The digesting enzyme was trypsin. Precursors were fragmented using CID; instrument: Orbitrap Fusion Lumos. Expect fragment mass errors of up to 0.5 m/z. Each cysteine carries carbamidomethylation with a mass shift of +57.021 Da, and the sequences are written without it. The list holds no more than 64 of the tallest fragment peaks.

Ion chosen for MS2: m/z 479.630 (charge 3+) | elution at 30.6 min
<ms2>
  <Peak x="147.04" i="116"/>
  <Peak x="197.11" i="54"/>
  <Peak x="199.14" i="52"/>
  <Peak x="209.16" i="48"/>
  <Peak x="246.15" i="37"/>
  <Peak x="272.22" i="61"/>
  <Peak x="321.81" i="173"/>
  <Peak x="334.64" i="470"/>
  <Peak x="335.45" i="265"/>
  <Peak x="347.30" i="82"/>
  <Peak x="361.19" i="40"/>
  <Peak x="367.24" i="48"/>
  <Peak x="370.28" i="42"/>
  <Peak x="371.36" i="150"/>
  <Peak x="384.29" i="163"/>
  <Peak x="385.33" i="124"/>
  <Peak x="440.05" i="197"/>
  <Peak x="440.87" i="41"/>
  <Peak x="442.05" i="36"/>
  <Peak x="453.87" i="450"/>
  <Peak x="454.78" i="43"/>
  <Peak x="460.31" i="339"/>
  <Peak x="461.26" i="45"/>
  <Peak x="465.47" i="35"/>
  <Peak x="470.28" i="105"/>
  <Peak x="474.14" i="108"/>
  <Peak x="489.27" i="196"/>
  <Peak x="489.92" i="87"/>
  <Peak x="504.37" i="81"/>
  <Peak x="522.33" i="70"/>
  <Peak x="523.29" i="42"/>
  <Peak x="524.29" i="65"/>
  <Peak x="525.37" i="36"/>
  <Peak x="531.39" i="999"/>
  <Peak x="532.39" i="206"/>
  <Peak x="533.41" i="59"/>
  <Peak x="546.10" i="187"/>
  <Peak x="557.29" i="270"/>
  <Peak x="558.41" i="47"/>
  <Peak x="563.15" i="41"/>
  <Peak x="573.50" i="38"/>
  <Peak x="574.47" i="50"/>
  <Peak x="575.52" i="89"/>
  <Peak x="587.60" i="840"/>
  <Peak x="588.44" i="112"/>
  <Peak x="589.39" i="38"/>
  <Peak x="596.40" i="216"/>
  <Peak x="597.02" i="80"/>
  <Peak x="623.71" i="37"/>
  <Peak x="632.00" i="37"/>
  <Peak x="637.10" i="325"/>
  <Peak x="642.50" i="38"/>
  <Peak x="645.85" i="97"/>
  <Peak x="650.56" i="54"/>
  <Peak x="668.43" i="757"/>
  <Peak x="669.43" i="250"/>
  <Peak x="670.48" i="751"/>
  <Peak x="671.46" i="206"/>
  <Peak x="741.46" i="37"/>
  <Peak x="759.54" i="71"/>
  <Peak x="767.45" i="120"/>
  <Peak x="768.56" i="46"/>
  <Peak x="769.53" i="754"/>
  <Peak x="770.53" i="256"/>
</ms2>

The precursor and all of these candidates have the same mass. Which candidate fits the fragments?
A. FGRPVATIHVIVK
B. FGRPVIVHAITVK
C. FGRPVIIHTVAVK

B, peptide FGRPVIVHAITVK.

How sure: secure, 99%
Matched peaks:
147.04: y1
246.15: y2
334.64: y6++
347.30: y3
361.19: b3
384.29: y7++
453.87: b8++
460.31: y4
461.26: y4 iso1
489.27: b9++
531.39: y5
532.39: y5 iso1
546.10: b10++
557.29: b5
558.41: b5 iso1
587.60: b11-H2O++
596.40: b11++
645.85: b12++ or y12++
668.43: y6
669.43: y6 iso1
670.48: b6
671.46: b6 iso1
767.45: y7
768.56: y7 iso1
769.53: b7
770.53: b7 iso1